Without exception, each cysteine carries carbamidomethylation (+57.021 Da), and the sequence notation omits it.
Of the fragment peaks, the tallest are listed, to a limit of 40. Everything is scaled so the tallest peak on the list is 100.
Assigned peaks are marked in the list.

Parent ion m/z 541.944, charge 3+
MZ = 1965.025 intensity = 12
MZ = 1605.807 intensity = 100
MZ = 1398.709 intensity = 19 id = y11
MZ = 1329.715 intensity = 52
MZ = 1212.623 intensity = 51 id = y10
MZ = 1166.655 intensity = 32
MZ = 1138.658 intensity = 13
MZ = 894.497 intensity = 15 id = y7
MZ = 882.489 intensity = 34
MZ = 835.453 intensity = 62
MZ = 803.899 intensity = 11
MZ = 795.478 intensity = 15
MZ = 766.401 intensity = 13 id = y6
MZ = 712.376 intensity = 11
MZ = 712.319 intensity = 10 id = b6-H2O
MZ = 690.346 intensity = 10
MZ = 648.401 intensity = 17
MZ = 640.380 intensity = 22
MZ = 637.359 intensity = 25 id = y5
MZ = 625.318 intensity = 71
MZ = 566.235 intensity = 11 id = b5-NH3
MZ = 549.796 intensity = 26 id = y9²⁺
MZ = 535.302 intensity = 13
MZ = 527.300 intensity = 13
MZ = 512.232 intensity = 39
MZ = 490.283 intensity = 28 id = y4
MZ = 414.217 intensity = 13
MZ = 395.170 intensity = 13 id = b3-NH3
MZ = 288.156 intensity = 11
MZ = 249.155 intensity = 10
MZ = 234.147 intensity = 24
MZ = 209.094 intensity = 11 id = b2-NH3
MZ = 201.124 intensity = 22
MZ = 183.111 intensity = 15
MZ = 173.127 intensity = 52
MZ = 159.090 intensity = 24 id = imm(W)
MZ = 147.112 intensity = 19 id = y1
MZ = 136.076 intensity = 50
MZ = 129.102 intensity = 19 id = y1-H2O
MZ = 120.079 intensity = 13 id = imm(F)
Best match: QPWNGFKEFTIEK
Assignment confidence: 0.99
Molecular formula: C77H110N18O21; Matched intensity: 29%; Measured neutral mass: 1622.810 Da

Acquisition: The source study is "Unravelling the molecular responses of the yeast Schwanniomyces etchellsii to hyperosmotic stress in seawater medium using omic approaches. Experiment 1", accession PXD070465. Sample conditions: organism: Schwanniomyces etchellsii; strain: CECT 11406; material: yeast cells. Proteins were cut into peptides with trypsin. Spectrometer: TripleTOF 6600+.